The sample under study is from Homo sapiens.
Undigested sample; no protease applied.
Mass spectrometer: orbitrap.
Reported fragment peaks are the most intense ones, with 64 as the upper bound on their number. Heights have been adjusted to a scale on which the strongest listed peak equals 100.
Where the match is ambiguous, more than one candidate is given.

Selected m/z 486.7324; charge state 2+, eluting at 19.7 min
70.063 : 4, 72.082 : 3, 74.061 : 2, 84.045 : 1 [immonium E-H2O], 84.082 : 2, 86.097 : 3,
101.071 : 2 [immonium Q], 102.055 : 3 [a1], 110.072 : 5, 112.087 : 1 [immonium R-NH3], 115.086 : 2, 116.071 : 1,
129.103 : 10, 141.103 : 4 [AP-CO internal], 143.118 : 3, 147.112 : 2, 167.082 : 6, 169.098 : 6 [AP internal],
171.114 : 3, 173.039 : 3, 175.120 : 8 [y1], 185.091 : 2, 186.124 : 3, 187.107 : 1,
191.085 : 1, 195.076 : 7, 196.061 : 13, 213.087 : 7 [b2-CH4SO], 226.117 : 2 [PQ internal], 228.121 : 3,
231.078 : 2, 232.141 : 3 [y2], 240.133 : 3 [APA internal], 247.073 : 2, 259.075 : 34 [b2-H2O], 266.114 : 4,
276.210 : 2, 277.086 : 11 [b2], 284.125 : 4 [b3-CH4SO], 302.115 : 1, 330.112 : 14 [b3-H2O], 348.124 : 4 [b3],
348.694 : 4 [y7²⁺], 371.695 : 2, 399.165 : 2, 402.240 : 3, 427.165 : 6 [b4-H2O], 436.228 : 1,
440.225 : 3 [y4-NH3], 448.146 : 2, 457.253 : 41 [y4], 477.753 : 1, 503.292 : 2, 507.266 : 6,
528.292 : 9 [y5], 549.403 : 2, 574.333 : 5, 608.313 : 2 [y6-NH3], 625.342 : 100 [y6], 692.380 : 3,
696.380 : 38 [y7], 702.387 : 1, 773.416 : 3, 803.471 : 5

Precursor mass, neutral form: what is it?
The calculation (m/z − 1.00728) × 2 returns 971.450 Da.

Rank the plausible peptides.
EM[Oxidation]APAPQGR [0.99]

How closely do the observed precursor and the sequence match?
The expected m/z is 486.7320, making the error +0.8 ppm.

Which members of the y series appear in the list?
y1, y2, y4, y5, y6 and y7.

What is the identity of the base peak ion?
m/z 625.342 represents y6, namely the last 6 residues (PAPQGR), charge 1+.